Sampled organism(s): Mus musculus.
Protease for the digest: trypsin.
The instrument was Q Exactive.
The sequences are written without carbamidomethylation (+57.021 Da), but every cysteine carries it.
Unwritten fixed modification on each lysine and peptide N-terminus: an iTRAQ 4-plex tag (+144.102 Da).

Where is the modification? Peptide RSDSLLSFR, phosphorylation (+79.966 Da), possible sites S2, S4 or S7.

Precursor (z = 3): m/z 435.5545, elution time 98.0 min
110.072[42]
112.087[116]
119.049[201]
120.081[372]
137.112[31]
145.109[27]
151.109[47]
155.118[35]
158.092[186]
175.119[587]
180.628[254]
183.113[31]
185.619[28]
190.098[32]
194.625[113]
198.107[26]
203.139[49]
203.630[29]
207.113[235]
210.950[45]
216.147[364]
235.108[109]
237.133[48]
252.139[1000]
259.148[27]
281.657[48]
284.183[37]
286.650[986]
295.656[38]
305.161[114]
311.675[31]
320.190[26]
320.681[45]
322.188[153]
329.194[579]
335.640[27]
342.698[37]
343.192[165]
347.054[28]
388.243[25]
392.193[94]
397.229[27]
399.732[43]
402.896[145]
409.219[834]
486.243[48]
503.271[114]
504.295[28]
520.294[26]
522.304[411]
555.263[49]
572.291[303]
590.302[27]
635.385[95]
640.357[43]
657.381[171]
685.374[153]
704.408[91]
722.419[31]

The site that agrees with b2++ at 194.625, b3++ at 252.139 and b3 at 503.271 is S4 and not S2. S4, not S7, is consistent with y3 at 409.219, y4 at 522.304 and y5 at 635.385. RSDS[Phospho]LLSFR, modified at S4.

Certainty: 0.99
Peak annotations: y1 = 175.119 | y2 = 322.188 | y3 = 409.219 | y4 = 522.304 | y5 = 635.385 | b1++ = 151.109 | b2 = 388.243 | b2++ = 194.625 | b3 = 503.271 | b3++ = 252.139 | b4++ = 335.640 | y1-NH3 = 158.092 | y2-NH3 = 305.161 | y3-NH3 = 392.193 | y4-H2O = 504.295 | y6-H3PO4 = 704.408 | b2-H2O++ = 185.619 | b3-NH3 = 486.243 | b4-H3PO4 = 572.291 | b4-H3PO4++ = 286.650 | b5-H3PO4 = 685.374 | b5-H3PO4++ = 343.192 | b6-H3PO4++ = 399.732 | prec-H3PO4+++ = 402.896 | SF-CO internal = 207.113 | SF internal = 235.108 | imm. R-NH3 = 112.087 | imm. F = 120.081 | whole tag = 145.109